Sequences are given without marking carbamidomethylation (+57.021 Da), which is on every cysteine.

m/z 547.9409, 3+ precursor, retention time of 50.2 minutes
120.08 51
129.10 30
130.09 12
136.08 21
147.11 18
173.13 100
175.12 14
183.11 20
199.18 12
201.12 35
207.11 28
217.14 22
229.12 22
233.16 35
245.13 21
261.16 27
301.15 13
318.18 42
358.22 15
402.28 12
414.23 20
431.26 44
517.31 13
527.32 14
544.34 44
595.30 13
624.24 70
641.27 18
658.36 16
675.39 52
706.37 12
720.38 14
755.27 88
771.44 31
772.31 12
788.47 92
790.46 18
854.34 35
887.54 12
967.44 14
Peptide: (pyro)-QHSSSNMVIMLIGNK (99%)
Mods: cyclisation to pyroglutamate on the N-terminus | Theoretical neutral mass: 1640.8014 Da | Mass error: -0.4 ppm | Intensity explained: 62% | Cleavages seen: 9 of 14 | Taxon: Homo sapiens | Precursor neutral mass: 1640.801 Da | Residues the ladder does not order: Q1-N6
Marked peaks: y1 = 147.11, y2 = 261.16, y3 = 318.18, y4 = 431.26, y5 = 544.34, y6 = 675.39, y7 = 788.47, y8 = 887.54, b6 = 624.24, b7 = 755.27, b8 = 854.34, b9 = 967.44, y1-H2O = 129.10, y1-NH3 = 130.09, y3-NH3 = 301.15, y4-NH3 = 414.23, y5-NH3 = 527.32, y6-NH3 = 658.36, y7-NH3 = 771.44, int. IM-CO = 217.14, int. IM = 245.13, int. IML = 358.22

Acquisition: The origin of the sample is Homo sapiens. The proteins underwent trypsin digestion. Fragmented using HCD.